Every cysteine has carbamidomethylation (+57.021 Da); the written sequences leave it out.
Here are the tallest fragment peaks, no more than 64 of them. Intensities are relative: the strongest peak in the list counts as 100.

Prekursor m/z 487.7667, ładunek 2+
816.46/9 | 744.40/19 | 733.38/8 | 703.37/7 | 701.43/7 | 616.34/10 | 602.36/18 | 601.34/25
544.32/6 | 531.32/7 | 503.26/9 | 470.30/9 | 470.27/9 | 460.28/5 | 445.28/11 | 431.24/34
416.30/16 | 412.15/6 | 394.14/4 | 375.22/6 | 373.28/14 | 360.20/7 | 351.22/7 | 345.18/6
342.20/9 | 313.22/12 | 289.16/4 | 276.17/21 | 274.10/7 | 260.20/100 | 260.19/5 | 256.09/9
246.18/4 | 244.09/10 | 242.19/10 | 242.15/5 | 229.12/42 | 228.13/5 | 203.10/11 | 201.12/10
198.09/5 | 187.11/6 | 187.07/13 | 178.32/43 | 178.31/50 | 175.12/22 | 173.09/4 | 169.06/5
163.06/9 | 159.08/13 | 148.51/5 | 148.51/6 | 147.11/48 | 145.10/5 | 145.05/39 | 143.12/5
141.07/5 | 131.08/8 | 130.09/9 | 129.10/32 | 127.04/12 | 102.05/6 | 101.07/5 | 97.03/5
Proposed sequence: ASDVADLRK (0.99)
Chemical formula: C40H71N13O15; Share of listed intensity explained: 22%; Precursor neutral mass: 973.519 Da
Marked peaks: 129.10 y1-H2O, 130.09 y1-NH3, 131.08 a2, 141.07 b2-H2O, 147.11 y1, 159.08 b2, 256.09 b3-H2O, 274.10 b3, 351.22 y6++, 416.30 y3, 531.32 y4, 602.36 y5, 701.43 y6, 816.46 y7

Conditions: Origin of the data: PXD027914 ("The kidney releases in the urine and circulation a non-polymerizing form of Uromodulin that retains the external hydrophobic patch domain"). Sample conditions: organism: Homo sapiens; method: Orbitrap Fusion Lumos, trypsin digest, EThcD. Proteolytic enzyme: trypsin. Precursor fragmentation: HCD.